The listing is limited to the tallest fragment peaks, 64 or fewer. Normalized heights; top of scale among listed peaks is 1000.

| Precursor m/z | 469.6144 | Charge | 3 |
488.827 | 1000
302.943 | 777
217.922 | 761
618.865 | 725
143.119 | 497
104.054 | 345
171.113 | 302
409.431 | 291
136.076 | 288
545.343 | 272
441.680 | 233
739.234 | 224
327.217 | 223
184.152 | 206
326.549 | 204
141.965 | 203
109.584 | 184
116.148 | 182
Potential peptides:
  GLMEPLLPPKRR 0.90
Modified residues: none | Precursor error: -1.0 ppm | Matched intensity: 45% | Source protein: Glutaminyl-peptide cyclotransferase-like protein (QPCTL, Q9NXS2) | Location: 17-28 | Protein's organism: Homo sapiens | Observed mass: 1405.821 Da
Explained peaks:
488.827 | 1000 <y8++>
302.943 | 777 <?>
217.922 | 761 <?>
618.865 | 725 <y10++>
143.119 | 497 <a2>
104.054 | 345 <immonium M>
171.113 | 302 <b2>
409.431 | 291 <?>
136.076 | 288 <?>
545.343 | 272 <?>
441.680 | 233 <?>
739.234 | 224 <?>
327.217 | 223 <y5++>
184.152 | 206 <?>
326.549 | 204 <?>
141.965 | 203 <?>
109.584 | 184 <?>
116.148 | 182 <?>

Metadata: Biological source: Homo sapiens. Experimental condition: strain: HEK293; material: cells; extract: FLAG immunoprecipitation. Enzyme used for proteolysis: trypsin. Fragment spectra were generated by HCD and measured on Q Exactive HF.